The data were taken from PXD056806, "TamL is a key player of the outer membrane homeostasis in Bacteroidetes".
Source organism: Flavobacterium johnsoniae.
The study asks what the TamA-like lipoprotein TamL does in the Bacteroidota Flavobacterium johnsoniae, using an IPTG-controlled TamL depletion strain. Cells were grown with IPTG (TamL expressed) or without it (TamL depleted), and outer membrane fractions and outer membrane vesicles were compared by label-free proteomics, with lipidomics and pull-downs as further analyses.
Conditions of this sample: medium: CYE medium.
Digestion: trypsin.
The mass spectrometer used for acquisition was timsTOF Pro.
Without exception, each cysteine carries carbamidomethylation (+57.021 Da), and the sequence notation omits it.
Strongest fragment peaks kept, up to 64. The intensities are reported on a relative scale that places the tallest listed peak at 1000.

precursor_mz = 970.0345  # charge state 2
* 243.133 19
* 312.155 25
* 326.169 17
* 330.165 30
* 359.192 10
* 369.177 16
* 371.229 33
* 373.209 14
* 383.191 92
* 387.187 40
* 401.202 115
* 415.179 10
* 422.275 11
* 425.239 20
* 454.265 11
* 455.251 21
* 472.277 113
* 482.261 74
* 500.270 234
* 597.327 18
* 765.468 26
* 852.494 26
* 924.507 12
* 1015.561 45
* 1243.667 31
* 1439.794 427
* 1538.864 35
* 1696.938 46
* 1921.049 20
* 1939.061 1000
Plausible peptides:
#1 LESAVPVEVYSPVFFKK (prob. 99%)
Chemical formula: C94H143N19O25 | Share of listed intensity explained: 95% | Backbone bonds with an ion: 10 of 16 | Protein match: TonB-dependent receptor, plug (Fjoh_0928, A5FLE9) | Residues: 116-132 | Species: Flavobacterium johnsoniae | Observed mass: 1938.054 Da | Order not shown by the fragments: L1-E2, E8-V9, P12-F14, F15-K17
Annotation:
422.275  y3
765.468  y6
852.494  y7
1015.561  y8
1243.667  y10
1439.794  y12
1538.864  y13
1696.938  y15
243.133  b2
330.165  b3
401.202  b4
500.270  b5
597.327  b6
924.507  b9
312.155  b3-H2O
383.191  b4-H2O
482.261  b5-H2O
373.209  a4
472.277  a5
1939.061  prec
326.169  int PVE
387.187  int ESAV
425.239  int VPVE